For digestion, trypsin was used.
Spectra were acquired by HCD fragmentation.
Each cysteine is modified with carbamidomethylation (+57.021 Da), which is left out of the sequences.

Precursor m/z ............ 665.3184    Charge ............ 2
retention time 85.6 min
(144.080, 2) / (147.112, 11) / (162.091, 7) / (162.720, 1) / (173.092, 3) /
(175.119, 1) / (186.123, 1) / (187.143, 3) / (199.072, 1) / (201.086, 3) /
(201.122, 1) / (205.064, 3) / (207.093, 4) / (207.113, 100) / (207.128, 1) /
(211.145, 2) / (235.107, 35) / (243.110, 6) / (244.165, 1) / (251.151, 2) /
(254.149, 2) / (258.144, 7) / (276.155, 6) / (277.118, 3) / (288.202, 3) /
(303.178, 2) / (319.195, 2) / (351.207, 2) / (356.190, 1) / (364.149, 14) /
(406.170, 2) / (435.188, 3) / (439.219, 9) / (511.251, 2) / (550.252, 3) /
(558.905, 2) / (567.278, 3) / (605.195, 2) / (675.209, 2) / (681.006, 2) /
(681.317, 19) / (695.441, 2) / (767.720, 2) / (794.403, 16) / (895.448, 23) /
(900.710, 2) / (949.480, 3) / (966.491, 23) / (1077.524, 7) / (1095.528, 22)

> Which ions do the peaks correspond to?
147.112 -> y1 | 173.092 -> internal AT | 201.086 -> internal EA | 207.113 -> a2 | 235.107 -> b2 | 243.110 -> internal NQ | 258.144 -> y2-H2O | 276.155 -> y2 | 277.118 -> internal FE | 356.190 -> internal LNQ | 364.149 -> b3 | 406.170 -> internal NQY | 435.188 -> b4 | 439.219 -> y3 | 550.252 -> y4-NH3 | 567.278 -> y4 | 681.317 -> y5 | 794.403 -> y6 | 895.448 -> y7 | 966.491 -> y8 | 1077.524 -> y9-H2O | 1095.528 -> y9

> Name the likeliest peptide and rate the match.
SFEATLNQYEK [99%]